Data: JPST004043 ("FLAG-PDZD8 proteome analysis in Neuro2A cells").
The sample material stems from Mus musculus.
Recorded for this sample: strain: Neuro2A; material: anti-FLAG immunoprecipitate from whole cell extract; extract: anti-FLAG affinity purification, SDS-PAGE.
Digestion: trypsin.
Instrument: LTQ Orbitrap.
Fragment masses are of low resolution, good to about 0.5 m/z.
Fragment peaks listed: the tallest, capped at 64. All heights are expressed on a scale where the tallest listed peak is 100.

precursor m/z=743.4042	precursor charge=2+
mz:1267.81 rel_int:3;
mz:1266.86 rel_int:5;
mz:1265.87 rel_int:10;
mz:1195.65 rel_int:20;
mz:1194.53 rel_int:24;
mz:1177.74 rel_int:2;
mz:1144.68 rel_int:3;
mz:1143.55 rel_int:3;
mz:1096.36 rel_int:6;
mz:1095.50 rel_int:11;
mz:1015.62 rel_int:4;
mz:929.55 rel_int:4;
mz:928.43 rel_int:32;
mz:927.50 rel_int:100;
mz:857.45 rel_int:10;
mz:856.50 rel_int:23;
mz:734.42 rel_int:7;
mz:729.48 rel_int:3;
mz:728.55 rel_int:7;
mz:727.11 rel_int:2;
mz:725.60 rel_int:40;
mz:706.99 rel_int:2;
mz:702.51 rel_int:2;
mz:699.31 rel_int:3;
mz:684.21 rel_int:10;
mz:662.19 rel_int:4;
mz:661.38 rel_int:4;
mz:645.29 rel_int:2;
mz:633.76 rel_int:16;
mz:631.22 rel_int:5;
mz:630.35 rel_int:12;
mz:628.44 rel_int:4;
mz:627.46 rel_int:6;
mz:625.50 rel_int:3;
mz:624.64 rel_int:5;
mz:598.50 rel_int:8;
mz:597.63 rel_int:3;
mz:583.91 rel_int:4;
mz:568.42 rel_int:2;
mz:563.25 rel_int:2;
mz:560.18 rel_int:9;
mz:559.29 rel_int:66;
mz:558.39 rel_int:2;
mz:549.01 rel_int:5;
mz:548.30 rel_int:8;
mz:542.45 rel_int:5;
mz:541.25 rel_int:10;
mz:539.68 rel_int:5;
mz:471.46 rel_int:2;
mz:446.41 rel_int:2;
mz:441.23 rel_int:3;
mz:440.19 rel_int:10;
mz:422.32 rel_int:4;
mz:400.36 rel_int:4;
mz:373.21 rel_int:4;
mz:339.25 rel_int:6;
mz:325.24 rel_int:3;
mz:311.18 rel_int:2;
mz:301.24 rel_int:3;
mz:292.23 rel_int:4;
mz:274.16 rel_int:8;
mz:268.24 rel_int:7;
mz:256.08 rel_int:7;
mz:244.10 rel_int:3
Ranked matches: {"[Carbamidomethyl]-VSVQRTQAPAVATT": "moderate"}
Observed mass: 1484.794 Da
Assigned peaks: b2 = 244.10; y3-H2O = 274.16; y3 = 292.23; b3-H2O = 325.24; y4-H2O = 373.21; y6-H2O = 541.25; y6-H2O 13C = 542.45; b10^2 = 548.30; y6 = 559.29; y6 13C = 560.18; b5 = 627.46; y7 = 630.35; y7 13C = 631.22; b12^2 = 633.76; b13^2 = 684.21; b6 = 728.55; b6 13C = 729.48; prec-H2O^2 = 734.42; b7 = 856.50; b7 13C = 857.45; b8 = 927.50; b8 13C = 928.43; y10 = 1015.62; b10 = 1095.50; b10 13C = 1096.36; y11 = 1143.55; y11 13C = 1144.68; b11-NH3 = 1177.74; b11 = 1194.53; b11 13C = 1195.65; b12 = 1265.87; b12 13C = 1266.86